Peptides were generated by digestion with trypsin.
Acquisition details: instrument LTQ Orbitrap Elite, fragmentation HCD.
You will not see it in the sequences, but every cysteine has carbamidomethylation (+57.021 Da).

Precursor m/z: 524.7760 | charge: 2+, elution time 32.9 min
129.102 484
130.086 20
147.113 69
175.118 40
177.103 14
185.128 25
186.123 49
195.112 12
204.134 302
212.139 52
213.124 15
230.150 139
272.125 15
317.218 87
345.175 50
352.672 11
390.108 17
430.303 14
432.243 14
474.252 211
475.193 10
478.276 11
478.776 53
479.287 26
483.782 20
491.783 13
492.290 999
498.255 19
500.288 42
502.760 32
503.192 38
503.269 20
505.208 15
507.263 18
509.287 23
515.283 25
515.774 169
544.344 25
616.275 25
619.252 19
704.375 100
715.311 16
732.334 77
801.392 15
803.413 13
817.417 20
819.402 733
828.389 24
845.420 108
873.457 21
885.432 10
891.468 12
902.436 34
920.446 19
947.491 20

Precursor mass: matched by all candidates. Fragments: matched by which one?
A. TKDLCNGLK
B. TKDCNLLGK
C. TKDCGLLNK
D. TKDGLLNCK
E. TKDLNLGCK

Option B: TKDCNLLGK.

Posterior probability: 0.99
Identified fragments: y(1) = 147.113, y(2) = 204.134, y(3) = 317.218, y(4) = 430.303, y(5) = 544.344, y(6) = 704.375, y(7) = 819.402, y(8) = 947.491, y(8)^2+ = 474.252, b(2) = 230.150, b(3) = 345.175, b(4) = 505.208, b(5) = 619.252, b(6) = 732.334, b(7) = 845.420, b(8) = 902.436, y(1)-H2O = 129.102, y(1)-NH3 = 130.086, y(2)-H2O = 186.123, y(7)-H2O = 801.392, b(2)-H2O = 212.139, b(2)-NH3 = 213.124, b(6)-NH3 = 715.311, b(7)-NH3 = 828.389, precursor-H2O^2+ = 515.774, internal DCN = 390.108, internal DCNL = 503.192